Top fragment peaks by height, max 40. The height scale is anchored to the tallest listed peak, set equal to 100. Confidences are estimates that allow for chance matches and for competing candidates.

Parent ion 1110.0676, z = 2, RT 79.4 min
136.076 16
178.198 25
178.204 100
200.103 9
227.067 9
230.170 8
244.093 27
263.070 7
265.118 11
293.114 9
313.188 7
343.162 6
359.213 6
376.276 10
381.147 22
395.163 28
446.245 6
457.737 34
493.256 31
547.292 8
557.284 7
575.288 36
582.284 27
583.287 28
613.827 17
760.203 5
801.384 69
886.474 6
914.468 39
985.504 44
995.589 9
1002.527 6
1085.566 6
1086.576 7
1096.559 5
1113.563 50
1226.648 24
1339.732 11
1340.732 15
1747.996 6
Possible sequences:
- [TMT6plex]-ESEPELAQLLVDQIYEN: confident
Modified residues: a TMT 6/10/11-plex tag on the N-terminus
Chemical formula: C95[13C]4H156N21[15N]O35
Error: -0.1 ppm
From protein: Heat shock protein 75 kDa, mitochondrial (Trap1, Q9CQN1)
Protein positions: 661-677
Precursor neutral mass: 2218.121 Da
Specificity: one end was not made by the enzyme
Peaks accounted for: Y immonium at 136.08, int AQ at 200.10, whole tag at 230.17, y2-18 at 244.09, int YE-28 at 265.12, int YE at 293.11, int LAQ at 313.19, int VDQ at 343.16, b1 at 359.21, b2 at 446.25, a3 at 547.29, b3 at 575.29, b5 at 801.38, a6 at 886.47, b6 at 914.47, b7 at 985.50, a8 at 1085.57, a8 iso1 at 1086.58, b8 at 1113.56, b9 at 1226.65, b10 at 1339.73, b10 iso1 at 1340.73

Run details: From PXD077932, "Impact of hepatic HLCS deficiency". Sample source (organism): Mus musculus. Sample conditions: run type: fraction series; material: liver; genotype: Hlcs floxed; time: 24 h fasted; tmt mix: eGFP-injected control and iCre-injected Hlcs liver knockout; fraction: 20. Digestion: trypsin. Recorded with HCD fragmentation (instrument: Orbitrap Fusion Lumos).